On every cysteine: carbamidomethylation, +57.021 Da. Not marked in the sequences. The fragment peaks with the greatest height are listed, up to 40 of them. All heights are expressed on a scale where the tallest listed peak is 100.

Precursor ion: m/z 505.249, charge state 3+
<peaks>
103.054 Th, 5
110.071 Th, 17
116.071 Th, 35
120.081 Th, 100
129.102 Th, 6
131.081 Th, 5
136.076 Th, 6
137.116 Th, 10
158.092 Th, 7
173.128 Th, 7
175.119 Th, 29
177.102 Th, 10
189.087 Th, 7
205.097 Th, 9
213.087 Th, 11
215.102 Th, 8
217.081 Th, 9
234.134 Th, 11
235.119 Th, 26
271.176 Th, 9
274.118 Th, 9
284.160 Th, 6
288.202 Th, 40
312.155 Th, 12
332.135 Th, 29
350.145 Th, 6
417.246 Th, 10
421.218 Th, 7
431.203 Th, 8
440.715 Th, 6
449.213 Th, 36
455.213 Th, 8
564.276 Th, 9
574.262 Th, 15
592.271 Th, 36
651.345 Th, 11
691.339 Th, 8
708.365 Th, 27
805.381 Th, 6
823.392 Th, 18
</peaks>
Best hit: HPDVE[+14.0157]VDGFSELR
Confidence: fairly confident, 90%
Chemical formula: C66H100N18O23
Theoretical neutral mass: 1512.7209 Da
Intensity explained: 83%
Cleavages seen: 10 of 12
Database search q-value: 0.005
Stretches of unproven order: H1-P2, F9-S10
Peak annotations: 110.071 -> immonium H, 120.081 -> immonium F, 158.092 -> y1-17, 175.119 -> y1, 177.102 -> int(GF-28), 189.087 -> int(SE-28), 205.097 -> int(GF), 213.087 -> int(PD), 215.102 -> int(DV), 217.081 -> int(SE), 235.119 -> b2, 271.176 -> y2-17, 288.202 -> y2, 312.155 -> int(PDV), 332.135 -> b3-18, 350.145 -> b3, 417.246 -> y3, 421.218 -> a4, 431.203 -> b4-18, 449.213 -> b4, 455.213 -> int(PDVE[+14.0157]), 564.276 -> a5, 574.262 -> b5-18, 592.271 -> b5, 651.345 -> y5, 691.339 -> b6, 708.365 -> y6, 805.381 -> y7-18, 823.392 -> y7

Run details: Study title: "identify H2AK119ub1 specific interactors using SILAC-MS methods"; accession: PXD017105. The sample originates from Homo sapiens. Conditions of this sample: strain: HEK293T; material: nuclear extract pull-down; extract: mononucleosome pull-down, in-gel digest; bait: H2AK119ub1 mononucleosome and unmodified H2A mononucleosome mixed. Enzyme: trypsin. Peptides were fragmented with HCD and the spectra were recorded on Q Exactive.